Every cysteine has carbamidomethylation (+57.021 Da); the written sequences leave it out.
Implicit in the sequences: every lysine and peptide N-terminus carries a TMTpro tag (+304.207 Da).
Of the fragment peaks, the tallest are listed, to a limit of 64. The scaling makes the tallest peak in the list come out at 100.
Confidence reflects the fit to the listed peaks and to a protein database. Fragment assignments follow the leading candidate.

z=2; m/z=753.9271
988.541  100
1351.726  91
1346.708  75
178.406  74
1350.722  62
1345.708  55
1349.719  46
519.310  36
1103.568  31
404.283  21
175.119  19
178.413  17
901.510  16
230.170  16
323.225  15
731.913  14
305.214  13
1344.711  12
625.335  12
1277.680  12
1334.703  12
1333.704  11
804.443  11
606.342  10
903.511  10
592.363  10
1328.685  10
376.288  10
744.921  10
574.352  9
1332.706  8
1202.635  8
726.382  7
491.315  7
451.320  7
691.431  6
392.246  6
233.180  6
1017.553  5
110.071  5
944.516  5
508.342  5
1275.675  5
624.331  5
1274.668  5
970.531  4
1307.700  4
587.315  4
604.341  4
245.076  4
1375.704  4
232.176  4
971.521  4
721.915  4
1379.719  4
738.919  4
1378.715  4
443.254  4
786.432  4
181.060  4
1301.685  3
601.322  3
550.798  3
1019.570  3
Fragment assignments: y1 +R 175.119; y5 604.341; y8 +PTV 901.510; y9 +S 988.541; y10 +D 1103.568; b1 +V 404.283; b2 +D 519.310; b3 +S 606.342; b5 +PT 804.443; b6 +V 903.511; b7 +N 1017.553; y5-NH3 587.315; y9-H2O 970.531; y9-NH3 971.521; b5-H2O 786.432; a1 376.288; a2 491.315; precursor-H2O++ 744.921; whole tag 305.214
Best candidate: VDSPTVNTTLR (confident, 99%)
Molecular formula: C58[13C]7H112N16[15N]2O22
Bond coverage: 7 of 10
Protein match: Kinesin light chain 2 (KLC2, Q9H0B6)
Position in protein: 443-453
Measured neutral mass: 1505.840 Da
Stretches of unproven order: P4-T5, T8-L10

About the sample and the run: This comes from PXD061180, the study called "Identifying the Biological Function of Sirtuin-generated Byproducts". The analysed material came from Homo sapiens. Conditions of this sample: strain: HCT116; material: cell lysate; extract: soluble fraction after 48-58 °C heat gradient; multiplexed treatments: water control, O-acetyl-ADP-ribose, ADP-ribose, nicotinamide, NAD, AMP (1 mM each). Proteins were subjected to digestion with trypsin. Mass spectrometer: Orbitrap Fusion Lumos. Fragmentation method: HCD.